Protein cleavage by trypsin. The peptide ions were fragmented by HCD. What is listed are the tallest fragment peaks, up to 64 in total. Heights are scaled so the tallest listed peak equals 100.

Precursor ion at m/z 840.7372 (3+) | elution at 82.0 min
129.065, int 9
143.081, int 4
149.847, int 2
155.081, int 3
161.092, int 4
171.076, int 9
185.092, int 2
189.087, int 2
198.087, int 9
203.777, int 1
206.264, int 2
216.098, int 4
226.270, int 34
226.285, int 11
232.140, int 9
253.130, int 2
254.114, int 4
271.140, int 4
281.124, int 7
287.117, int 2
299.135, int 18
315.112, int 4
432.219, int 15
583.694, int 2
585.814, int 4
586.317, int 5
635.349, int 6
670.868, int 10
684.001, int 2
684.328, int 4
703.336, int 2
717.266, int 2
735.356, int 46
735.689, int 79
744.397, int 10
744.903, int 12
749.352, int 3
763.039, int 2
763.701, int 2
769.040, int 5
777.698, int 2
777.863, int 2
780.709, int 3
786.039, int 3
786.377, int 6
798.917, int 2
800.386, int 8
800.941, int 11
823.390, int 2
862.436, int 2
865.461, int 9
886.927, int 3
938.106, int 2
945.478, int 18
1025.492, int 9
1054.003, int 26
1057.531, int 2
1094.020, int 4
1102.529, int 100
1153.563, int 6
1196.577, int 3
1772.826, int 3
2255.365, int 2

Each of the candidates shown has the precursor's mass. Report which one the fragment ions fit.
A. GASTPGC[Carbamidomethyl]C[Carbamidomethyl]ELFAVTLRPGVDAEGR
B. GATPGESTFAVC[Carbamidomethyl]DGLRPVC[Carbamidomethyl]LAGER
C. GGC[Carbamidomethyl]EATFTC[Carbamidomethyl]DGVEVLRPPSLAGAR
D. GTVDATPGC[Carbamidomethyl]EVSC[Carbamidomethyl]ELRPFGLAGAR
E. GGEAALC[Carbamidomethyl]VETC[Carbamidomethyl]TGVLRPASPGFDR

A, that is, GASTPGC[Carbamidomethyl]C[Carbamidomethyl]ELFAVTLRPGVDAEGR.

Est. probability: 0.99
Peak identities: 1102.529 y20^2+, 1054.003 y19^2+, 945.478 y17^2+, 299.135 b4-H2O, 432.219 y4, 744.903 y14^2+ M+1, 800.941 y15^2+, 670.868 y13^2+, 744.397 y14^2+, 198.087 b3-H2O, 129.065 b2, 1025.492 y18^2+, 171.076 internal ST-H2O, 865.461 y16^2+, 232.140 y2, 800.386 y8, 635.349 y12^2+, 769.040 y21^3+, 586.317 y11^2+ M+1, 161.092 internal ST-CO, 1094.020 y20-NH3^2+, 585.814 y11^2+, 315.112 internal PGC[Carbamidomethyl], 216.098 b3, 155.081 internal PG, 1196.577 y22^2+, 189.087 internal ST, 717.266 internal PGC[Carbamidomethyl]C[Carbamidomethyl]EL, 703.336 y7